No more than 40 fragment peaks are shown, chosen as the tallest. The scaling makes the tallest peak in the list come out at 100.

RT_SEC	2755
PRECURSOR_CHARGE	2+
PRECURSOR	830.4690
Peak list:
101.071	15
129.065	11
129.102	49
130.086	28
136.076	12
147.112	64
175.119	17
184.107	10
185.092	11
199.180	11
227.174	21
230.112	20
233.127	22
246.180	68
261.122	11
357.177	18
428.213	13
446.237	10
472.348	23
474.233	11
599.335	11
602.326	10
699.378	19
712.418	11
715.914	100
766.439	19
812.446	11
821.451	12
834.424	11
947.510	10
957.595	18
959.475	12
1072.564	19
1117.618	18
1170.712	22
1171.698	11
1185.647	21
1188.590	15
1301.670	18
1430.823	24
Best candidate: GATPYGGVKLEDLIVK, very strong, 99%
Modifications: none
Molecular formula: C76H126N18O23
Calculated mass: 1658.9243 Da
Precursor error: -0.5 ppm
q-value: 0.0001
Protein match: Acetyl-CoA acetyltransferase, mitochondrial (Acat1, Q8QZT1)
Precursor neutral mass: 1658.923 Da
Peak assignments: a2 101.071, b2 129.065, y1-18 129.102, y1-17 130.086, imm Y 136.076, y1 147.112, internal LI-28 199.180, internal LI 227.174, b3 230.112, internal PY-28 233.127, y2 246.180, internal PY 261.122, y4 472.348, internal PYGGV 474.233, internal PYGGVK 602.326, y13^2 715.914, y14^2 766.439, y8 957.595, y11 1170.712, b12 1188.590, b13 1301.670, y13 1430.823

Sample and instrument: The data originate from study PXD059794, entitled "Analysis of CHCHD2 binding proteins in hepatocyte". Sample: Mus musculus. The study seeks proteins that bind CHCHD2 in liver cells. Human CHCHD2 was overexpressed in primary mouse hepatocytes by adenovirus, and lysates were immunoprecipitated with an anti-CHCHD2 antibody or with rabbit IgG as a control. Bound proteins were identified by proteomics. Sample details: material: primary hepatocytes; genotype: overexpression of human CHCHD2 (adenovirus); extract: co-immunoprecipitation eluate. The digestion used trypsin. Measurements were performed with Q Exactive HF as the instrument.